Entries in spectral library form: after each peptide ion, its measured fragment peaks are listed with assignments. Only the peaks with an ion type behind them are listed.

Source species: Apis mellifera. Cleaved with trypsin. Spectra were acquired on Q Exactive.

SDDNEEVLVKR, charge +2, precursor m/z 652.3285
[
175.071 | 18% a(2)
175.119 | 69% y(1)
203.067 | 32% b(2)
230.077 | 11% int(DN)
303.213 | 24% y(2)
318.093 | 11% b(3)
402.283 | 39% y(3)
515.366 | 71% y(4)
561.180 | 10% b(5)
614.435 | 83% y(5)
743.477 | 100% y(6)
854.506 | 17% y(7)-H2O
872.522 | 52% y(7)
969.536 | 12% y(8)-NH3
986.570 | 34% y(8)
1084.558 | 17% y(9)-NH3
1101.593 | 27% y(9)
]
Confidence: 0.99

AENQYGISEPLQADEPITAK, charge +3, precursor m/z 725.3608
[
129.103 | 55% y(1)-H2O
136.075 | 16% imm(Y)
147.113 | 32% y(1)
173.091 | 15% a(2)
183.149 | 64% int(PL-CO)
201.123 | 36% y(2)-NH3
211.143 | 36% int(PL)
218.151 | 11% y(2)
243.108 | 31% int(NQ)
312.191 | 12% int(PIT)
319.199 | 54% y(3)
339.202 | 42% int(PLQ)
406.173 | 11% int(NQY)
443.196 | 11% b(4)
477.744 | 10% y(9)-H2O++
529.336 | 92% y(5)
640.363 | 19% y(6)-H2O
658.375 | 26% y(6)
773.397 | 39% y(7)
844.440 | 100% y(8)
955.465 | 45% y(9)-NH3
972.493 | 61% y(9)
1182.627 | 19% y(11)
]
Confidence: 0.99